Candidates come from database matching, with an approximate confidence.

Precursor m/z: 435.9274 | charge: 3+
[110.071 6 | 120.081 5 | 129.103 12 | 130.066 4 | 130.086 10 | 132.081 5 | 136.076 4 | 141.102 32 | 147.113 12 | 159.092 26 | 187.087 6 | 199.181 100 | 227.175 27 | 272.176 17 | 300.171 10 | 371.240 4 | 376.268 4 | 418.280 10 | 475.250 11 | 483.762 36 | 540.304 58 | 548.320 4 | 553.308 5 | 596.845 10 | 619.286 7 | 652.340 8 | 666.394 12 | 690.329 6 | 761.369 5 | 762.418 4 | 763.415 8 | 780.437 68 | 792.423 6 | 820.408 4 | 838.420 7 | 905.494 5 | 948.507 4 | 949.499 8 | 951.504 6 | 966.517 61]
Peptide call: IIIWNLRSYK 0.99
Modifications: none
Theoretical neutral mass: 1304.7605 Da
Backbone bonds with an ion: 7 of 9
Protein match: MORC family CW-type zinc finger protein 3 (MORC3, Q14149)
Position in protein: 196-205
Taxon: Homo sapiens
Stretches of unproven order: R7-Y9
Identified fragments: 147.113 (y1 +K), 553.308 (y4 +RSY), 666.394 (y5 +L), 780.437 (y6 +N), 966.517 (y7 +W), 483.762 (y7(2+)), 540.304 (y8(2+) +I), 596.845 (y9(2+) +I), 227.175 (b2 +II), 129.103 (y1-H2O), 130.086 (y1-NH3), 763.415 (y6-NH3), 948.507 (y7-H2O), 475.250 (y7-NH3(2+)), 199.181 (a2), 272.176 (int IW-CO), 300.171 (int IW), 136.076 (immonium Y), 159.092 (immonium W)

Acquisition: The specimen is from Homo sapiens. Sample details: strain: U2OS; treatment: hydroxyurea; time: 2 h; extract: His10-SUMO-2 conjugate purification (denaturing). The proteins were cleaved with trypsin. Ions fragmented via HCD.